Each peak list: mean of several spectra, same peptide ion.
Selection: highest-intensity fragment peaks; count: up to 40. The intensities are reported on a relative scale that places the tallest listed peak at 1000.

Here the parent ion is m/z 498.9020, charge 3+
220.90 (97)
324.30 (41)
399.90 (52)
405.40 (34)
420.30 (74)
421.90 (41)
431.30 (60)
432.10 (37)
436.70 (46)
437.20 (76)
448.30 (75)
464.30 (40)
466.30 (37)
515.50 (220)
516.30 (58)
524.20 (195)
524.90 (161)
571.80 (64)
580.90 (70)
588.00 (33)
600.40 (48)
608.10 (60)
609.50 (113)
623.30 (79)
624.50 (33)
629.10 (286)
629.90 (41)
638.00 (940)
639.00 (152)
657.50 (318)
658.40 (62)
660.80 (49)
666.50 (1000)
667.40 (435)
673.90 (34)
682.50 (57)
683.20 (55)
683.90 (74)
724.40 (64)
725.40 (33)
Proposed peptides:
1) YGGGIWHTWFDR: 99%
Chemical formula: C72H91N19O17 | Calculated mass: 1493.6840 Da | Share of listed intensity explained: 67% | Backbone bonds with an ion: 9 of 11 | Source protein: Aspartyl aminopeptidase 1 (ape4, O36014)
Labelled peaks: 220.90 b2; 436.70 b8++; 437.20 y3; 448.30 b5; 515.50 y7-H2O++; 524.20 y7++; 580.90 y8++; 609.50 y9++; 623.30 y4; 629.10 y10-H2O++; 638.00 y10++; 657.50 y11-H2O++; 660.80 b11++; 666.50 y11++; 724.40 y5; 725.40 y5 M+1

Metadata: The sample analysed here came from Schizosaccharomyces pombe. Acquired with CID fragmentation. Expect fragment mass errors of up to 0.5 m/z.